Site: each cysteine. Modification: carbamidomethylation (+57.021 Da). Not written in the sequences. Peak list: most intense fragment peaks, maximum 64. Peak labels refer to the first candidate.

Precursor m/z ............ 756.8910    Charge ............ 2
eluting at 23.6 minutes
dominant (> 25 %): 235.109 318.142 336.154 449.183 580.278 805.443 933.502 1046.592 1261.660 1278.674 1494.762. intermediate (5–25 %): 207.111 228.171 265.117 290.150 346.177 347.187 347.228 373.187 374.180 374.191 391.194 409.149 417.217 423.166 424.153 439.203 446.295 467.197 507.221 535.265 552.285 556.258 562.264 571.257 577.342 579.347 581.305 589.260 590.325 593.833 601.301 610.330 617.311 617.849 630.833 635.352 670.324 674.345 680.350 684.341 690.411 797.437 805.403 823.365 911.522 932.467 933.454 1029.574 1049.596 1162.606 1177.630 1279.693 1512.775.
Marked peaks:
347.228	y3 +TVK
446.295	y4 +V
577.342	y5 +M
690.411	y6 +I
805.443	y7 +D
933.502	y8 +Q
1046.592	y9 +L
1177.630	y10 +M
1278.674	y11 +T
235.109	b2 +AY
336.154	b3 +T
467.197	b4 +M
580.278	b5 +L
823.365	b7 +QD
228.171	y2-H2O
1029.574	y9-NH3
1261.660	y11-NH3
630.833	y11-H2O++
318.142	b3-H2O
449.183	b4-H2O
562.264	b5-H2O
207.111	a2
439.203	a4
552.285	a5
1512.775	prec
265.117	int(YT)
346.177	int(TML)
373.187	int(MLQ)
Peptide matches:
- AYTMLQDIMVTVK, 0.99
Modifications: none
Chemical formula: C67H113N15O20S2
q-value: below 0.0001
Source protein: Inclusion body clearance protein IML2 (IML2, P47031)
Protein positions: 163-175
Observed mass: 1511.767 Da

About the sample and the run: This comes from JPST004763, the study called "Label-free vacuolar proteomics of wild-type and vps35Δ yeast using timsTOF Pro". Sample organism: Saccharomyces cerevisiae. Sample details: strain: BY4741; material: isolated vacuoles; genotype: vps35 deletion; time: stationary phase. Enzymatic digestion was performed using trypsin. Mass spectrometer: timsTOF Pro.